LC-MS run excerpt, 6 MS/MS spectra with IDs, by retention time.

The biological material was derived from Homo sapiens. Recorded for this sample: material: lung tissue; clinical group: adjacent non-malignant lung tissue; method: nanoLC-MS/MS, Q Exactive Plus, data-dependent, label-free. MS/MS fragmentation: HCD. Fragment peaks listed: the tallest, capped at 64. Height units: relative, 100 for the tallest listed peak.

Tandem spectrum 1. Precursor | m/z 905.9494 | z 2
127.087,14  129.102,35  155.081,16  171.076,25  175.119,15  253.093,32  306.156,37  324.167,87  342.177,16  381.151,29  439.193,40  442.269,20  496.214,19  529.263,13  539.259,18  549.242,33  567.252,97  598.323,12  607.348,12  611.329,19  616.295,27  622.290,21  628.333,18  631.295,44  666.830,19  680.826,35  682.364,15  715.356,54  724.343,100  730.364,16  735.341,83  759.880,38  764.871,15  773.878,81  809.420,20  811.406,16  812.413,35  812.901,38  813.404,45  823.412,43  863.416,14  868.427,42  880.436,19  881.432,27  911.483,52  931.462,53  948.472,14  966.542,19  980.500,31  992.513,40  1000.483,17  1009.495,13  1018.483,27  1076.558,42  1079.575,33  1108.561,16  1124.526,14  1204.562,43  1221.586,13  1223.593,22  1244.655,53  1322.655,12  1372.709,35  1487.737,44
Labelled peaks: 253.093 is int. HN[+0.9840], 306.156 is b3-18, 324.167 is b3, 381.151 is int. HN[+0.9840]GA, 439.193 is b4, 496.214 is b5, 539.259 is a6, 549.242 is b6-18, 567.252 is b6, 598.323 is int. PVSGEK, 607.348 is y5, 666.830 is b14^2, 724.343 is b15^2, 735.341 is b8, 764.871 is b16-18^2, 773.878 is b16^2, 812.901 is y16^2, 813.404 is y16^2+i, 823.412 is b17^2, 863.416 is y8-17, 880.436 is y8, 931.462 is b10, 1000.483 is b11-18, 1076.558 is y10, 1204.562 is b13, 1244.655 is y12, 1372.709 is y14, 1487.737 is y15
Assignment: SVHN[+0.9840]GAPAPVSGEKDVVF [near certain]
Mass error: -3.0 ppm
Bonds covered: 12 of 17

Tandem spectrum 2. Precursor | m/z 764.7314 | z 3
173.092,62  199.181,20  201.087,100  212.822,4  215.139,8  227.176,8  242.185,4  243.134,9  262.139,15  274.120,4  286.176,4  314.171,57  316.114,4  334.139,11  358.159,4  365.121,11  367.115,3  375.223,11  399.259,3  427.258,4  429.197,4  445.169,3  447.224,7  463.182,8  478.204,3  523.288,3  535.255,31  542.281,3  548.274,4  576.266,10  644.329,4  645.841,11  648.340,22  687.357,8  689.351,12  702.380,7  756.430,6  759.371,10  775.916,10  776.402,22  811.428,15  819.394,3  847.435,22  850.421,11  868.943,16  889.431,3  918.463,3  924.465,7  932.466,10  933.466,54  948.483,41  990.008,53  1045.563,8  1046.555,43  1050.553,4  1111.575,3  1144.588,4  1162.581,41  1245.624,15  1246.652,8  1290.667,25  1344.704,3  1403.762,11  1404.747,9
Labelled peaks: 173.092 is a2, 199.181 is int. LL-28, 201.087 is b2, 215.139 is int. EL-28, 227.176 is int. LL, 242.185 is int. LK, 243.134 is int. EL, 262.139 is y2, 274.120 is int. IC[+57.0215], 286.176 is a3, 314.171 is b3, 316.114 is int. EDA, 334.139 is int. DAF, 358.159 is int. LED, 375.223 is y3, 399.259 is a4, 427.258 is b4, 429.197 is int. LEDA, 447.224 is int. DAFL, 463.182 is int. EDAF, 535.255 is y4, 645.841 is y11^2, 648.340 is y5, 702.380 is y12^2, 759.371 is y6-17, 775.916 is y13^2, 776.402 is y6, 811.428 is y14^2, 847.435 is y7, 868.943 is y15^2, 889.431 is b8, 924.465 is y16-18^2, 933.466 is y16^2, 948.483 is y8, 990.008 is y17^2, 1046.555 is y18^2, 1162.581 is y10, 1245.624 is b11, 1290.667 is y11, 1344.704 is b12, 1403.762 is y12
Assignment: AELLEDAFLKN[+0.9840]VTAQIC[+57.0215]IDK [near certain]
Mass error: +0.2 ppm
Bonds covered: 17 of 19

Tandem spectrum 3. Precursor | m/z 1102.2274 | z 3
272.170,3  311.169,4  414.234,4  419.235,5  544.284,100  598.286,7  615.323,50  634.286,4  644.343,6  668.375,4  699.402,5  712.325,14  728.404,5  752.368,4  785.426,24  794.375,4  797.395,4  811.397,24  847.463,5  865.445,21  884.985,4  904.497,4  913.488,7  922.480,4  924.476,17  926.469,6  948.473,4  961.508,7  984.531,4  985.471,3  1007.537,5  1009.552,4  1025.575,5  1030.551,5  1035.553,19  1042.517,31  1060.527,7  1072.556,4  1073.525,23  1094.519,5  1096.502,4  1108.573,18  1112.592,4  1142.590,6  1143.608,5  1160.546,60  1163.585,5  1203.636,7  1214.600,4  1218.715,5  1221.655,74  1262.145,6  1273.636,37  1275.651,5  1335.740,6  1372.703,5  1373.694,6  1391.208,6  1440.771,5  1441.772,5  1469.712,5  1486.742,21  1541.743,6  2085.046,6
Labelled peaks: 414.234 is int. GIKD, 544.284 is y5, 598.286 is y6-17, 615.323 is y6, 699.402 is b7, 728.404 is y7, 785.426 is y8, 913.488 is y9, 961.508 is b9, 985.471 is y19-17^2, 1007.537 is b19-18^2, 1042.517 is y20^2, 1073.525 is y10, 1108.573 is b10, 1160.546 is y11, 1163.585 is y22-18^2, 1203.636 is b11-18, 1221.655 is b11, 1273.636 is y12, 1372.703 is y13, 1469.712 is y14-17, 1486.742 is y14
Assignment: SVGIKDVFDFIPGSDQLNVISC[+57.0215]QGLAPSQGR [very likely]
Mass error: +1.4 ppm
Bonds covered: 14 of 30

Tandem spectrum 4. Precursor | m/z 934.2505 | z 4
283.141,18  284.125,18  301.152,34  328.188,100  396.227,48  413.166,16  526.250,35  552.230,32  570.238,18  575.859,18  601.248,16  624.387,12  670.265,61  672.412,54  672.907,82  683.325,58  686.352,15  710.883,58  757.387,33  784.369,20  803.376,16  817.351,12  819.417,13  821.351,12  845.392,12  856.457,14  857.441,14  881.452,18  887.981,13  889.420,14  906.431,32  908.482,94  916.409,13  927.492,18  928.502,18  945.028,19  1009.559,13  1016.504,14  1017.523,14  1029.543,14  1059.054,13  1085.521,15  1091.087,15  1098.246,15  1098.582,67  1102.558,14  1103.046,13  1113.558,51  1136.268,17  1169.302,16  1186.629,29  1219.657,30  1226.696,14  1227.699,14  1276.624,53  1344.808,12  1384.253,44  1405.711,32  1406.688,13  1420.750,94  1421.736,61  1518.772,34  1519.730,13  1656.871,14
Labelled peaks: 284.125 is int. PAD, 328.188 is b3, 413.166 is int. PADE, 526.250 is int. PADEI, 686.352 is y5, 757.387 is y6, 856.457 is y7, 927.492 is y8, 928.502 is y8+i, 1098.246 is y29^3, 1098.582 is y29^3+i, 1102.558 is y19^2, 1113.558 is y10, 1276.624 is y11, 1384.253 is y24^2
Assignment: VEVLPADEIPKPIKPPTYQVLEYGEAVAQYTFK via the M+1 peak [very likely]
Bonds covered: 10 of 32

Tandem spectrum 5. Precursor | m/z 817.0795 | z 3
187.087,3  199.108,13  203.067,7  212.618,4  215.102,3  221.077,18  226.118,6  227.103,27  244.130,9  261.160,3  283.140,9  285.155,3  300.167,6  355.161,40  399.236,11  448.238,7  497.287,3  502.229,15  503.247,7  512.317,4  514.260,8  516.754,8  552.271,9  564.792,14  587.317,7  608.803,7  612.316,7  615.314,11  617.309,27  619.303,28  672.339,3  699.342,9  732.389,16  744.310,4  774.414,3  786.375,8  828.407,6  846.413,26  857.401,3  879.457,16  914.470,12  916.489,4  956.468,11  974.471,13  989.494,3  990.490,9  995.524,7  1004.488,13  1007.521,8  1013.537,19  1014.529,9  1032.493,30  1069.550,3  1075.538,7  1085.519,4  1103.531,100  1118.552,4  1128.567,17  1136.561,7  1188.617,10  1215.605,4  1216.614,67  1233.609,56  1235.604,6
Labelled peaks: 199.108 is int. PE-28, 203.067 is y2-18, 215.102 is int. VD, 221.077 is y2, 227.103 is int. PE, 261.160 is b2, 285.155 is int. LGN, 300.167 is int. GNK, 355.161 is int. PEQ, 399.236 is int. GNKV, 448.238 is y4, 497.287 is b4, 502.229 is int. PEQF, 516.754 is b8^2, 552.271 is b9^2, 612.316 is b5, 615.314 is int. PEQFL, 617.309 is y11^2, 619.303 is y6, 672.339 is int. PEQFLG, 699.342 is b6, 732.389 is y7, 828.407 is b7-18, 846.413 is b7, 879.457 is y8, 989.494 is y9-18, 990.490 is y9-17, 1007.521 is y9, 1032.493 is b8, 1075.538 is a9, 1085.519 is b9-18, 1103.531 is b9, 1118.552 is y10-18, 1136.561 is y10, 1188.617 is a10, 1215.605 is y11-18, 1216.614 is b10, 1233.609 is y11
Assignment: FLVHDSFWALPEQFLGNKVDS [near certain]
Mass error: +2.2 ppm
Bonds covered: 15 of 20

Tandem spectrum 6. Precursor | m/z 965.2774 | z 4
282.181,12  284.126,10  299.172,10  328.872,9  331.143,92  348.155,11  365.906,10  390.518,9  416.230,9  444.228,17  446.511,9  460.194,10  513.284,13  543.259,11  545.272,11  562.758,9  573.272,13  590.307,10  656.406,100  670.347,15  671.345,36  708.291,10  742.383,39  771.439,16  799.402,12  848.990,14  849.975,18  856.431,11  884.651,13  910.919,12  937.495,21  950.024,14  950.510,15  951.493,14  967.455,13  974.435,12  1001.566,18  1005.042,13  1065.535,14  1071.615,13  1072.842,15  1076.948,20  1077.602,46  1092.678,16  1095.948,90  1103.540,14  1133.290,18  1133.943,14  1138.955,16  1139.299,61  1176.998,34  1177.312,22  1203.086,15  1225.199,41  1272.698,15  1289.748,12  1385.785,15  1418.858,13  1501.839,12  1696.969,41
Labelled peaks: 284.126 is int. EGP, 331.143 is b3, 416.230 is a4, 444.228 is b4, 545.272 is a5, 573.272 is b5, 656.406 is y6, 771.439 is y7, 848.990 is y15^2, 950.024 is y17^2, 1001.566 is y27^3, 1005.042 is y18-18^2, 1076.948 is y29^3, 1095.948 is y30^3, 1138.955 is y31^3, 1139.299 is y31^3+i, 1225.199 is y22^2, 1272.698 is y11, 1385.785 is y12, 1501.839 is y27^2, 1696.969 is y15
Assignment: GC[+57.0215]ILEGPEPSQLKPLVIQAMPTLIELMKDPSVVVR [very likely]
Mass error: -1.6 ppm
Bonds covered: 12 of 34